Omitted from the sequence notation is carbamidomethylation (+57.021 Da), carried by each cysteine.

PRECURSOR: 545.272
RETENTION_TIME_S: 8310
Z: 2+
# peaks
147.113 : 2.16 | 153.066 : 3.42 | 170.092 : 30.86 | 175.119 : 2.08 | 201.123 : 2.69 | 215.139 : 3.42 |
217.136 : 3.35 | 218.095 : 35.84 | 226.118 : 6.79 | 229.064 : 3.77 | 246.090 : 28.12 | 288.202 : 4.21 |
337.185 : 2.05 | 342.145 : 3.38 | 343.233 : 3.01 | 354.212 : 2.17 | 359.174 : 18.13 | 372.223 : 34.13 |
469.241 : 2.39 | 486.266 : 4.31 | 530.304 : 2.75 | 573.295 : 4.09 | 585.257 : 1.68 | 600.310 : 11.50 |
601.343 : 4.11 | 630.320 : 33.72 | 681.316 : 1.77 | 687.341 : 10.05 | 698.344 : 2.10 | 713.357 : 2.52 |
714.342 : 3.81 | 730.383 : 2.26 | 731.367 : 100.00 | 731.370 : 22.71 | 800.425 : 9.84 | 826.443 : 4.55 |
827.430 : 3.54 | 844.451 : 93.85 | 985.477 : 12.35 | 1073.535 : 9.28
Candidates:
- NMITGSNPQK	firm, 99%
Chemical formula: C44H76N14O16S | Share of listed intensity explained: 73% | Backbone bonds with an ion: 7 of 9 | Residues whose order the peaks leave open: N1-M2, P8-Q9
Fragment assignments: [(147.113, "y(1)"), (372.223, "y(3)"), (486.266, "y(4)"), (573.295, "y(5)"), (630.320, "y(6)"), (731.367, "y(7)"), (844.451, "y(8)"), (246.090, "b(2)"), (359.174, "b(3)"), (354.212, "y(3)-H2O"), (469.241, "y(4)-NH3"), (713.357, "y(7)-H2O"), (714.342, "y(7)-NH3"), (826.443, "y(8)-H2O"), (827.430, "y(8)-NH3"), (229.064, "b(2)-NH3"), (342.145, "b(3)-NH3"), (218.095, "a(2)"), (215.139, "internal IT"), (226.118, "internal PQ")]

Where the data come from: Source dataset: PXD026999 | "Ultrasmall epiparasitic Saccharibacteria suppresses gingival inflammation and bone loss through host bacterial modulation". Origin (species): Schaalia odontolytica. Sample details: material: cell wall; medium: brain heart infusion (BHI) broth; time: 24 h growth; extract: mutanolysin-released cell wall proteins. The digesting enzyme was trypsin. Recorded on Orbitrap Fusion.